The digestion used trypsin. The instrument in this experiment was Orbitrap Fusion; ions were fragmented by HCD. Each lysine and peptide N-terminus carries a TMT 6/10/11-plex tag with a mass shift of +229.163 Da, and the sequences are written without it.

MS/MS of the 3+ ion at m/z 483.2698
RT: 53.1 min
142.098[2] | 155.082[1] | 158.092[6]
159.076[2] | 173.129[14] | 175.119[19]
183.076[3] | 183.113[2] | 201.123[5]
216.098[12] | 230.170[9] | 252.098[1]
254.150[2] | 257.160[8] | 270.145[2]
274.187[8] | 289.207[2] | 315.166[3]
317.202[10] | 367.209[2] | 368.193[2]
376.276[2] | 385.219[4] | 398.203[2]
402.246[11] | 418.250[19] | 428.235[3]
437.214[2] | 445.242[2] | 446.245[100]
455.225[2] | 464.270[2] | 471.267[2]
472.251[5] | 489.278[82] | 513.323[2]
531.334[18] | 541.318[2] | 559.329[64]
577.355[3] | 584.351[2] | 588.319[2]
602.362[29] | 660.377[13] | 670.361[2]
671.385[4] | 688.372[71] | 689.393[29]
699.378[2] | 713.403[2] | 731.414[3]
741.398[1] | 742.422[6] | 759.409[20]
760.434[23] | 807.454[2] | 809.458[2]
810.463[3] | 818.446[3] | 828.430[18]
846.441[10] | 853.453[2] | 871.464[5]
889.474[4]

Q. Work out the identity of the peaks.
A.
y(1)	175.119
y(2)	274.187
y(3)	402.246
y(4)	489.278
y(5)	602.362
y(6)	689.393
y(7)	760.434
y(8)	889.474
y(8)²⁺	445.242
b(1)	317.202
b(2)	446.245
b(3)	559.329
b(4)	688.372
b(5)	759.409
b(6)	846.441
y(1)-NH3	158.092
y(2)-NH3	257.160
y(3)-NH3	385.219
y(4)-H2O	471.267
y(4)-NH3	472.251
y(5)-H2O	584.351
y(6)-H2O	671.385
y(7)-H2O	742.422
y(8)-H2O	871.464
b(2)-H2O	428.235
b(3)-H2O	541.318
b(4)-H2O	670.361
b(5)-H2O	741.398
b(6)-H2O	828.430
a(1)	289.207
a(2)	418.250
a(3)	531.334
a(4)	660.377
a(5)	731.414
a(6)	818.446
internal AS	159.076
internal SL-CO	173.129
internal SL-H2O	183.113
internal SL	201.123
internal SQ	216.098
internal SQV	315.166
tag ion	230.170

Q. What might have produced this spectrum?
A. SEIEASLSQVR 0.99

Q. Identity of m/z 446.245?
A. For m/z 446.245, the assignment is b(2): the first 2 residues (SE), charge 1+.